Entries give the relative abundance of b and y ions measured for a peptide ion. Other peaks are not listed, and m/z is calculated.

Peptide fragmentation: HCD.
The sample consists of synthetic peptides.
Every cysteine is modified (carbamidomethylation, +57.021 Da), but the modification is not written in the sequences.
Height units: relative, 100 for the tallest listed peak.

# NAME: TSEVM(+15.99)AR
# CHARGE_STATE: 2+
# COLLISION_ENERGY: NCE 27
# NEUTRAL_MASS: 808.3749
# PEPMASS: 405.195
peak	m/z	intensità	assegnazione
1	175.119	16	y1
2	189.087	46	b2
3	246.156	11	y2
4	246.634	3	y4++
5	318.130	5	b3
6	354.671	6	y6++
7	393.191	27	y3
8	492.260	67	y4
9	621.302	100	y5
10	708.334	45	y6

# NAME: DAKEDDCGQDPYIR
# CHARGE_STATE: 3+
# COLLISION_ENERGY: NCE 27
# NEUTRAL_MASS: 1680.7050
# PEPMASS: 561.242
peak	m/z	intensità	assegnazione
1	175.119	8	y1
2	187.071	8	b2
3	226.137	1	y3++
4	274.663	27	y4++
5	280.122	1	b5++
6	288.203	4	y2
7	315.166	2	b3
8	332.177	7	y5++
9	337.635	3	b6++
10	396.206	2	y6++
11	417.650	4	b7++
12	424.717	1	y7++
13	444.209	3	b4
14	446.161	4	b8++
15	451.266	8	y3
16	504.732	2	y8++
17	510.190	4	b9++
18	548.319	100	y4
19	559.236	7	b5
20	562.245	1	y9++
21	567.704	5	b10++
22	663.346	35	y5
23	674.263	15	b6
24	697.762	1	b12++
25	748.328	3	y12++
26	754.304	1	b13++
27	783.846	1	y13++
28	791.405	6	y6
29	834.293	9	b7
30	848.426	7	y7
31	891.315	4	b8
32	1008.457	1	y8
33	1019.373	2	b9
34	1134.400	4	b10
35	1394.516	1	b12

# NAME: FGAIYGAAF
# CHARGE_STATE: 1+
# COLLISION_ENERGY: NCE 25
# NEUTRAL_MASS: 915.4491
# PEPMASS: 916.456
peak	m/z	intensità	assegnazione
1	276.134	43	b3
2	389.218	38	b4
3	528.245	100	y5
4	552.282	38	b5
5	609.303	24	b6
6	641.329	14	y6
7	680.340	99	b7
8	751.377	93	b8

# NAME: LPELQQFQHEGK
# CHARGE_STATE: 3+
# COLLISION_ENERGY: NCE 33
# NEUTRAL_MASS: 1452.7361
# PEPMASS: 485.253
peak	m/z	intensità	assegnazione
1	147.113	35	y1
2	204.134	42	y2
3	211.144	20	b2
4	235.622	7	y4++
5	333.177	19	y3
6	340.187	38	b3
7	373.185	8	y6++
8	437.214	7	y7++
9	470.236	51	y4
10	501.244	17	y8++
11	557.786	47	y9++
12	561.291	5	b9++
13	598.294	30	y5
14	622.307	41	y10++
15	670.833	100	y11++
16	709.388	5	b6
17	745.363	29	y6
18	873.421	18	y7
19	1001.480	11	y8
20	1114.564	9	y9
21	1243.607	4	y10

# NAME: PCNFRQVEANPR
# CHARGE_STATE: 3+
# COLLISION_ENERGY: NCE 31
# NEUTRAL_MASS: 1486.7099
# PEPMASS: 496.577
peak	m/z	intensità	assegnazione
1	175.119	7	y1
2	258.091	7	b2
3	272.172	3	y2
4	338.155	4	b5++
5	402.185	4	b6++
6	451.719	3	b7++
7	457.252	11	y4
8	516.240	4	b8++
9	558.799	7	y9++
10	586.294	17	y5
11	615.821	53	y10++
12	685.363	3	y6
13	695.836	100	y11++

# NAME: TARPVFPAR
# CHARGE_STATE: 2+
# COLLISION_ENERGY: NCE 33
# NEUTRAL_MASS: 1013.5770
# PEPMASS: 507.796
peak	m/z	intensità	assegnazione
1	173.092	16	b2
2	175.119	69	y1
3	246.156	2	y2
4	329.193	53	b3
5	336.695	3	b6++
6	343.209	12	y3
7	343.703	19	y6++
8	385.221	5	b7++
9	421.753	6	y7++
10	426.246	1	b4
11	457.272	5	y8++
12	490.277	12	y4
13	525.314	9	b5
14	589.346	4	y5
15	672.383	34	b6
16	686.398	100	y6
17	840.473	30	b8

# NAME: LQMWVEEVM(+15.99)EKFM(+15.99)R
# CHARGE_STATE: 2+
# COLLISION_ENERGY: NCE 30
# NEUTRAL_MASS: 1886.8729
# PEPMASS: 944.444
peak	m/z	intensità	assegnazione
1	175.119	6	y1
2	242.150	100	b2
3	322.154	6	y2
4	373.190	55	b3
5	469.223	7	y3
6	658.338	7	b5
7	726.360	32	y5
8	758.352	29	y11++
9	823.872	43	y12++
10	873.396	9	y6
11	916.423	8	b7
12	972.464	8	y7
13	1101.507	12	y8
14	1230.549	43	y9
15	1329.618	24	y10
16	1515.697	12	y11

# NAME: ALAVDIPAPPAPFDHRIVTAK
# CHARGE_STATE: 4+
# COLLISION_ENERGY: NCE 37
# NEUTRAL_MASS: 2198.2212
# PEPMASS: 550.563
peak	m/z	intensità	assegnazione
1	147.113	31	y1
2	185.128	57	b2
3	218.150	9	y2
4	256.166	29	b3
5	319.198	13	y3
6	355.234	6	b4
7	412.759	60	y7++
8	418.266	3	y4
9	451.254	5	y12+++
10	470.261	40	b5
11	483.605	33	y13+++
12	543.806	5	y9++
13	583.345	34	b6
14	592.333	88	y10++
15	627.851	19	y11++
16	661.367	16	b19+++
17	676.378	63	y12++
18	680.398	3	b7
19	687.451	5	y6
20	724.904	100	y13++
21	751.435	4	b8
22	760.423	6	y14++
23	808.949	7	y15++
24	824.510	42	y7
25	865.491	4	y16++
26	939.537	7	y8
27	1086.605	6	y9
28	1183.658	23	y10
29	1254.695	3	y11
30	1351.748	8	y12

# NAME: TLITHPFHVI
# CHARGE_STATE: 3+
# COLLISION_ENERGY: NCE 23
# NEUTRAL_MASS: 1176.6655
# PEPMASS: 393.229
peak	m/z	intensità	assegnazione
1	132.102	11	y1
2	215.139	30	b2
3	231.170	9	y2
4	306.679	7	y5++
5	328.223	5	b3
6	375.208	33	y6++
7	425.732	30	y7++
8	482.274	100	y8++
9	538.816	38	y9++
10	612.350	37	y5
11	749.409	7	y6
12	850.457	8	y7